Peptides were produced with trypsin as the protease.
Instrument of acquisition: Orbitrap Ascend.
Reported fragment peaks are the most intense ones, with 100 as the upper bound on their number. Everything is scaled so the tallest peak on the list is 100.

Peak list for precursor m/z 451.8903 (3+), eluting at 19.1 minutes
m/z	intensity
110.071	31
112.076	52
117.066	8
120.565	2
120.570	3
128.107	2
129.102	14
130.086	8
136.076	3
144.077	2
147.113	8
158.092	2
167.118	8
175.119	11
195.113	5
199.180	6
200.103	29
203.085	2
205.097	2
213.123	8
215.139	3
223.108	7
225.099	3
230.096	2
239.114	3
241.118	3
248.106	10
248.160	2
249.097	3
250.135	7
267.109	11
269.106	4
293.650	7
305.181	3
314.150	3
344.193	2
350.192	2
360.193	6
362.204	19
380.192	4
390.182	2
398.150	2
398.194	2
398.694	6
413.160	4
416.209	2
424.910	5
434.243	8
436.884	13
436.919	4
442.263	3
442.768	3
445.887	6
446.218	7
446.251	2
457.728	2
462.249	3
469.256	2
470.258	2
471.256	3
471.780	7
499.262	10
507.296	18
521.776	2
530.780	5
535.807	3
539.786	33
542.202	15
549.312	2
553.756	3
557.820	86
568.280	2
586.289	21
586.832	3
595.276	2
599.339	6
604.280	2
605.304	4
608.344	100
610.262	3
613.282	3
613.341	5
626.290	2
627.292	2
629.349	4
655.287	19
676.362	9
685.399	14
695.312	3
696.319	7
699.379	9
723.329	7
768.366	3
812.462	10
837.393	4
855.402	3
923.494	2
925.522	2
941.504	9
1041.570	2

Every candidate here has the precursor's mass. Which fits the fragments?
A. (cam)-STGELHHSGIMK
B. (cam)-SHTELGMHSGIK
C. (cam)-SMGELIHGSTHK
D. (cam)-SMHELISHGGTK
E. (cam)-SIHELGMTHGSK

Choice D ((cam)-SMHELISHGGTK).

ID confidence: 85%
Marked peaks: 539.786 [y10++] | 110.071 [immonium H] | 586.289 [y6] | 362.204 [y4] | 655.287 [b5] | 542.202 [b4] | 129.102 [y1-H2O] | 499.262 [y5] | 812.462 [y8] | 248.106 [a2] | 941.504 [y9] | 699.379 [y7] | 117.066 [a1] | 147.113 [y1] | 130.086 [y1-NH3] | 250.135 [y5++] | 293.650 [y6++] | 446.218 [prec-NH3+++] | 360.193 [y10+++] | 445.887 [prec-H2O+++] | 530.780 [y10-H2O++] | 837.393 [b7-H2O] | 413.160 [b3] | 605.304 [y11++] | 380.192 [int HEL] | 768.366 [b6] | 471.256 [y9++] | 462.249 [y9-H2O++] | 305.181 [y3] | 855.402 [b7] | 553.756 [b10++] | 627.292 [a5] | 568.280 [y6-H2O] | 604.280 [b11++] | 595.276 [b11-H2O++] | 248.160 [y2] | 923.494 [y9-H2O] | 344.193 [y4-H2O] | 350.192 [y7++] | 398.150 [int MHE]